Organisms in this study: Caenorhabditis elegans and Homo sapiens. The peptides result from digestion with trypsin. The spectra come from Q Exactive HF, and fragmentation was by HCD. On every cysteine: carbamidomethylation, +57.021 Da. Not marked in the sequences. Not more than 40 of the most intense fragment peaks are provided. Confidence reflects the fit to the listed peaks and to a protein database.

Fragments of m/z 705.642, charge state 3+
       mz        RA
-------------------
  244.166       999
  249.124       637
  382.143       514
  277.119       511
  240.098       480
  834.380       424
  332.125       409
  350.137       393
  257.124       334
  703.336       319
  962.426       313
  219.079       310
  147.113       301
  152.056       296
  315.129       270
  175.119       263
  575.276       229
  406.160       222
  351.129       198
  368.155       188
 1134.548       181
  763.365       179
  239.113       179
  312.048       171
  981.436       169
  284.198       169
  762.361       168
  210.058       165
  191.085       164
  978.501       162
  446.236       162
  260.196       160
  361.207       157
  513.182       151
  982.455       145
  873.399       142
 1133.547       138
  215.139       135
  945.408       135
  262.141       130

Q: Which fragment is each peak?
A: 175.119 = y1 +R | 446.236 = y4 +EAA | 575.276 = y5 +E | 703.336 = y6 +Q | 834.380 = y7 +M | 962.426 = y8 +Q | 219.079 = b2 +M(ox)A | 382.143 = b3 +Y | 513.182 = b4 +M | 945.408 = y8-NH3 | 191.085 = a2

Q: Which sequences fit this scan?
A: M(ox)AYMQQQQQQMQEEAAR
Reliability: 0.98

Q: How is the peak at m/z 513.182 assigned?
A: The m/z 513.182 peak is b4, meaning the first 4 residues (MAYM), charge 1+.

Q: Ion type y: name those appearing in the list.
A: y1, y4, y5, y6, y7 and y8.